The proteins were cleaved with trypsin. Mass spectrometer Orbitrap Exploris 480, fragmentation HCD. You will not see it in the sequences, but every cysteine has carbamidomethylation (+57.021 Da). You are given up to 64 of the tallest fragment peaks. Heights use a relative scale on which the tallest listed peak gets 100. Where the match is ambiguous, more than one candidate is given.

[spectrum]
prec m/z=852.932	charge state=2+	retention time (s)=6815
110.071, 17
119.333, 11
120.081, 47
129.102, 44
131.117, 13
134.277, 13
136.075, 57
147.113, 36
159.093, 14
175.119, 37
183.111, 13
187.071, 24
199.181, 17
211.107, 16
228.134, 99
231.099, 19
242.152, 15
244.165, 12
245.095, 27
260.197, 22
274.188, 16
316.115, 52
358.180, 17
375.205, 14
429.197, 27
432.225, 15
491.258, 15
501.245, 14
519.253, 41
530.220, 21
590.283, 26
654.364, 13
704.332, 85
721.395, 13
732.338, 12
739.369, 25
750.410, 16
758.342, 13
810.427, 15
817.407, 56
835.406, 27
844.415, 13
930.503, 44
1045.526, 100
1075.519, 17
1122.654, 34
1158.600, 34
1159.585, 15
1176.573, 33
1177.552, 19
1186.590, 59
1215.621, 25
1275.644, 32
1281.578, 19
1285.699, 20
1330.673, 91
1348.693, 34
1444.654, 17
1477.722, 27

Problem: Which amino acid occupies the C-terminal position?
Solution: R (arginine).

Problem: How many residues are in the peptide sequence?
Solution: Residue count: 16.

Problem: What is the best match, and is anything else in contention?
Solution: LDFNGIDLINASAGER (prob. 99%)

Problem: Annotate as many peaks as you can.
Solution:
1045.526 y10
704.332 y7
1186.590 b11
817.407 y8
120.081 F immonium
930.503 y9
519.253 y5
175.119 y1
1158.600 y11
590.283 y6
1215.621 y12
530.220 b5-NH3
358.180 b3-H2O
211.107 b2-H2O
432.225 y4
501.245 y5-H2O
844.415 precursor-NH3^2+
758.342 b7-NH3